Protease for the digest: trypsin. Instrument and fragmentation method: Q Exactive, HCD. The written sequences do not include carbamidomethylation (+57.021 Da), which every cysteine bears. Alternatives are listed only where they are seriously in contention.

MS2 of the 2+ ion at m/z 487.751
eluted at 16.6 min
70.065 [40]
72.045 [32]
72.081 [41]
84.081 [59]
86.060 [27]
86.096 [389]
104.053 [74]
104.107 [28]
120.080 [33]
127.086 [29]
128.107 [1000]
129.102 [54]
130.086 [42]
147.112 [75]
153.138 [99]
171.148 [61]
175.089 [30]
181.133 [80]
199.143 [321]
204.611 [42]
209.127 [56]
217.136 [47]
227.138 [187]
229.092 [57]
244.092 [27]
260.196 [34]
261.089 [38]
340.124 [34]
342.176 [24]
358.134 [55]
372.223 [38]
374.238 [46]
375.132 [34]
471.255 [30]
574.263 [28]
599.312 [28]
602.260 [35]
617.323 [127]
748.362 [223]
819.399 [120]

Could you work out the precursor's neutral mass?
973.487 Da, which is the difference m/z − 1.00728 multiplied by 2.

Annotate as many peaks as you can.
147.112 y1, 260.196 y2, 374.238 y3, 617.323 y5, 748.362 y6, 819.399 y7, 227.138 b2, 129.102 y1-H2O, 130.086 y1-NH3, 471.255 y4-NH3, 599.312 y5-H2O, 209.127 b2-H2O, 128.107 a1, 199.143 a2, 229.092 int(NN), 244.092 int(EN), 261.089 int(ME), 340.124 int(ENN-H2O), 342.176 int(NNI), 358.134 int(ENN), 375.132 int(MEN), 84.081 Imm-K-NH3, 86.096 Imm-L/I, 104.053 Imm-M

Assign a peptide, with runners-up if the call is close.
- [Acetyl]-LAMENNIK 0.85

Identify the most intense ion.
m/z 128.107, ion a1, the first residue (L), charge 1+, minus CO.

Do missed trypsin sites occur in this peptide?
None.

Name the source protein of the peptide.
Lipoamide acyltransferase component of branched-chain alpha-keto acid dehydrogenase complex, mitochondrial (Dbt, P53395), residues 180 to 187.